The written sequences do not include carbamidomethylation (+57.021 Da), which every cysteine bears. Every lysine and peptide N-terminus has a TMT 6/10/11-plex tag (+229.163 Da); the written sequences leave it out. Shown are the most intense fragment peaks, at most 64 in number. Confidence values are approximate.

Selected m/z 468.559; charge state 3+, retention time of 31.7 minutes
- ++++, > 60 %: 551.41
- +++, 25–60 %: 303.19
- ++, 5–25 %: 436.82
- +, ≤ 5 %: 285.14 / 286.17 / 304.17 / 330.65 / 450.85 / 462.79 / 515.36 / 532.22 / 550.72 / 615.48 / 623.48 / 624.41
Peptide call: CRNPDNDQR (99%)
Mods: only the fixed ones | Calculated monoisotopic mass: 1402.6574 Da | Matched intensity: 89% | Bonds covered: 3 of 8 | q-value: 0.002 | Protein's organism: Rattus norvegicus
Annotated peaks: y(2)-NH3 (286.17); y(2) (303.19); b(5) 2+ (436.82); y(4) (532.22); b(7) 2+ (551.41); b(8) 2+ (615.48)

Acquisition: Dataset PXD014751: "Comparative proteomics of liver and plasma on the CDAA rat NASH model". Sample source (organism): Rattus norvegicus. Sample conditions: strain: Han Wistar (RjHan:WI); time: 12 weeks on diet; diet: CDAA and CSAA animals mixed in one TMT plex. Enzyme: trypsin. How were the spectra acquired? On Orbitrap Fusion Lumos, using CID. Expect fragment mass errors of up to 0.5 m/z.